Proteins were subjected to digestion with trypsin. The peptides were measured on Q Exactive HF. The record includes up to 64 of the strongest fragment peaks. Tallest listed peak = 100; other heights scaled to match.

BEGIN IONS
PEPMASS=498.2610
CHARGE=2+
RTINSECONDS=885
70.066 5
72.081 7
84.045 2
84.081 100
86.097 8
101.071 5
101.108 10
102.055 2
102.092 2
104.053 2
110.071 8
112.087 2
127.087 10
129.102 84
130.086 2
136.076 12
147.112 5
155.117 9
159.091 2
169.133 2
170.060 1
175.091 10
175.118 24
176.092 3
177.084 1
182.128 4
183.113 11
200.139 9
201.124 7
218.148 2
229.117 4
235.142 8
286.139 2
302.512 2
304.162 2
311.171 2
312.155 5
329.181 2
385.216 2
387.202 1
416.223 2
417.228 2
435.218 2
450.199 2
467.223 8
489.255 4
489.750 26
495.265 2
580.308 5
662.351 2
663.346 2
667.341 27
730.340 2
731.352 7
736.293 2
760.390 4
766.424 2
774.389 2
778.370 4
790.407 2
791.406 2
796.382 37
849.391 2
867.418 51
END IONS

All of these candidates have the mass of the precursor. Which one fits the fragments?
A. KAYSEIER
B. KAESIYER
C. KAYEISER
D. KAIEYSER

Option: B; peptide: KAESIYER. How many b and y ions does each candidate match? 5 for A, 9 for B, 5 for C and 5 for D.

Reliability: 99%
Annotated peaks:
84.045  Imm-E-18
84.081  Imm-K-17
86.097  Imm-L/I
101.108  a1
102.055  Imm-E
112.087  Imm-R-17
136.076  Imm-Y
175.118  y1
182.128  b2-18
183.113  b2-17
200.139  b2
201.124  internal SI
304.162  y2
311.171  b3-18
312.155  b3-17
329.181  b3
450.199  y3-17
467.223  y3
489.255  prec-18^2
489.750  prec-17^2
580.308  y4
667.341  y5
778.370  y6-18
796.382  y6
867.418  y7